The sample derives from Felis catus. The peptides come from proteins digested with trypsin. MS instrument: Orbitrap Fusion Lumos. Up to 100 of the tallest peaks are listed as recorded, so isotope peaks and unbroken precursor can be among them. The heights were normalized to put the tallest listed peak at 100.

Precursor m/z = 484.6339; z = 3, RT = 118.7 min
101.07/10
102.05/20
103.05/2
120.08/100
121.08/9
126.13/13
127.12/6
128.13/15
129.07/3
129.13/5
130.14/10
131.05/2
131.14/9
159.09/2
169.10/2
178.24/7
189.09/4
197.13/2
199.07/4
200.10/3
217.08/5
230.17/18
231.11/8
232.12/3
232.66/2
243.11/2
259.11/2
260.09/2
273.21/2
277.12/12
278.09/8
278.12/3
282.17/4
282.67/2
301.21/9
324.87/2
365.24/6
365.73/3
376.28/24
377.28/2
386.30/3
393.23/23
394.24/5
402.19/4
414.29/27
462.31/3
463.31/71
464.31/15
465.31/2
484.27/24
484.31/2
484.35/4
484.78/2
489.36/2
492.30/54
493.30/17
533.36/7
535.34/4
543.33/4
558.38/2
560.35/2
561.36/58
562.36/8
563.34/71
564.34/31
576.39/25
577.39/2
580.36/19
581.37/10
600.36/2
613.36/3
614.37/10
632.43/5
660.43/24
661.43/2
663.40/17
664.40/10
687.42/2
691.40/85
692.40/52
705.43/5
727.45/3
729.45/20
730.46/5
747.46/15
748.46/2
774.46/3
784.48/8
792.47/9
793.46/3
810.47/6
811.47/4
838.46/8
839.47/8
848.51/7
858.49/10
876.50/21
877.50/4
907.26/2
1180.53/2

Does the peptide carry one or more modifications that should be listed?
Yes. Modification(s): a TMT 6/10/11-plex tag on the N-terminus and a TMT 6/10/11-plex tag on K9.

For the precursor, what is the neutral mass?
First m/z − 1.00728, then × 3: 1450.880 Da.

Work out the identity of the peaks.
376.28 (y1+), 463.31 (y2+), 576.39 (y3+), 705.43 (y4+), 792.47 (y5+), 301.21 (b1+), 414.29 (b2+), 561.36 (b3+), 660.43 (b4+), 747.46 (b5+), 876.50 (b6+), 558.38 (y3-H2O+), 687.42 (y4-H2O+), 774.46 (y5-H2O+), 729.45 (b5-H2O+), 858.49 (b6-H2O+), 273.21 (a1+), 386.30 (a2+), 533.36 (a3+), 632.43 (a4+), 848.51 (a6+), 189.09 (int. SE-CO), 199.07 (int. SE-H2O), 217.08 (int. SE), 102.05 (imm E), 120.08 (imm F), 230.17 (cleaved tag), 126.13 (reporter), 127.12 (reporter), 128.13 (reporter), 129.13 (reporter), 130.14 (reporter), 131.14 (reporter), 121.08 (imm F M+1), 377.28 (y1+ M+1), 464.31 (y2+ M+1), 465.31 (y2+ M+2), 562.36 (b3+ M+1), 577.39 (y3+ M+1), 661.43 (b4+ M+1), 730.46 (b5-H2O+ M+1), 748.46 (b5+ M+1), 877.50 (b6+ M+1)

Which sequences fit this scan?
(tmt)-ALFVSELSK(tmt), 99%

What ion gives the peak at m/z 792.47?
The ion y5+ gives the peak at m/z 792.47; it corresponds to the last 5 residues (SELSK), charge 1+.

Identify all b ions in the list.
b1, b2, b3, b4, b5 and b6.

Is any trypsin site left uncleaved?
Missed cleavages: none.

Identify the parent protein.
Complement factor B (CFB, A0ABI7YSR0), residues 630 to 638.